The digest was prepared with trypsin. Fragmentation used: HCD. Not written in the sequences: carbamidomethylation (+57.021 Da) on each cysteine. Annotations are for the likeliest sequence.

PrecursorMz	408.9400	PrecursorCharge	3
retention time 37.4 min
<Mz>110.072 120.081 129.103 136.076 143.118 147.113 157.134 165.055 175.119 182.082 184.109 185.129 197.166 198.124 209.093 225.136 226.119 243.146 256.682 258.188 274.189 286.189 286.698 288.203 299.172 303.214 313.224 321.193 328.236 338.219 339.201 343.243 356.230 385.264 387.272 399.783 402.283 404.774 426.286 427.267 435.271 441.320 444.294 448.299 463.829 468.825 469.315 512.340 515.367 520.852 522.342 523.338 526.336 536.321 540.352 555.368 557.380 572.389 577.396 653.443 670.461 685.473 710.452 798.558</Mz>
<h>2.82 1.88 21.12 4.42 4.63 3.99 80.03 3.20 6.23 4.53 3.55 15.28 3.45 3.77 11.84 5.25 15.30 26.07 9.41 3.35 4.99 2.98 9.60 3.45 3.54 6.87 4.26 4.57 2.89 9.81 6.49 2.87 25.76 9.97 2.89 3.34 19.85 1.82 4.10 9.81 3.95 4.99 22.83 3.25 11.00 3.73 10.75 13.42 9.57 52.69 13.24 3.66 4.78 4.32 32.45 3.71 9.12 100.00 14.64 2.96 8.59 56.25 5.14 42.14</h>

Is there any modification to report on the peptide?
No, there is none to report.

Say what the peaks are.
129.10 y1-H2O+, 147.11 y1+, 157.13 a2+, 185.13 b2+, 243.15 int. NK, 258.19 y4++, 286.19 y2-NH3+, 286.70 y5++, 299.17 b3+, 303.21 y2+, 343.24 y6++, 356.23 int. INK, 385.26 y10+++, 399.78 y7++, 402.28 y3+, 426.29 int. GLVR, 427.27 b4+, 463.83 y8++, 469.32 int. INKL, 512.34 y9-NH3++, 515.37 y4+, 520.85 y9++, 522.34 b5-H2O+, 540.35 b5+, 555.37 y5-NH3+, 572.39 y5+, 577.40 y10++, 685.47 y6+, 710.45 b7+, 798.56 y7+

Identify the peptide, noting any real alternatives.
* AINKLIGLVRK - fairly high, 90%